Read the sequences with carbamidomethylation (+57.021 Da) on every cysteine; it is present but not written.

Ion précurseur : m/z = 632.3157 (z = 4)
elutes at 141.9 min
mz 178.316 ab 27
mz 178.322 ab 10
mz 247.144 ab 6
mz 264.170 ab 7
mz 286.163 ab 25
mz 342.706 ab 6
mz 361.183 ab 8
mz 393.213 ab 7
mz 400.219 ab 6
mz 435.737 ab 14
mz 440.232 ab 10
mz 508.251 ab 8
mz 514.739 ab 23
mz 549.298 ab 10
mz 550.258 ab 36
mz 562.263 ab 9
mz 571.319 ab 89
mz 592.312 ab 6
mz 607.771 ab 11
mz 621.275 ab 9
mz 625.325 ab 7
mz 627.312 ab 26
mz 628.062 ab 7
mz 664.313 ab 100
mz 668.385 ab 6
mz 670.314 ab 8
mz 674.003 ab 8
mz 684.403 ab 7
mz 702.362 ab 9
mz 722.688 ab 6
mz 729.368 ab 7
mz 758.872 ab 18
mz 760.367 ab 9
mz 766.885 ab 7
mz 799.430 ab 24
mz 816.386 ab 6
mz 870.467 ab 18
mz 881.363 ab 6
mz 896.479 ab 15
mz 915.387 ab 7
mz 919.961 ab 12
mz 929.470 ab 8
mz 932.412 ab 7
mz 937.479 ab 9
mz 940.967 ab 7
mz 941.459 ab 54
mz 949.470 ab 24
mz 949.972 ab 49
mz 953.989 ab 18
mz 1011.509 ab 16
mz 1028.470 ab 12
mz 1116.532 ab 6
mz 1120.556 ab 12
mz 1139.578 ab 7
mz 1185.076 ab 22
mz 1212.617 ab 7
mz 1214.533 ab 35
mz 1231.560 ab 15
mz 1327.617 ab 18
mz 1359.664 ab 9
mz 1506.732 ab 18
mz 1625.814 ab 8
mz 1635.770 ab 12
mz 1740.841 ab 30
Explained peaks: y3 = 361.183, y4 = 508.251, y7 = 881.363, y12++ = 702.362, y13++ = 766.885, y16++ = 937.479, y16+++ = 625.325, z5 = 621.275, z13++ = 758.872, z14++ = 816.386, z16++ = 929.470, b8++ = 440.232, b10++ = 562.263, b15+++ = 549.298, b16+++ = 592.312, b19+++ = 722.688, c6 = 670.314, c8 = 896.479, c9 = 1011.509, c17++ = 953.989, c20++ = 1120.556, c21++ = 1185.076, p-NH3++++ = 628.062
Likeliest peptide: HETGEVLLDEPLKALEDEFGER, probability 0.99
Molecular formula: C110H172N28O40
Error: +2.0 ppm
Bond coverage: 11 of 21
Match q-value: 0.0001
Precursor neutral mass: 2525.234 Da

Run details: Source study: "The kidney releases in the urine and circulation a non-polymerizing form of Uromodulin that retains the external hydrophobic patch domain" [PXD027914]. Sample details: organism: Homo sapiens; method: Orbitrap Fusion Lumos, trypsin digest, EThcD. Proteolytic enzyme: trypsin. Fragmentation: EThcD.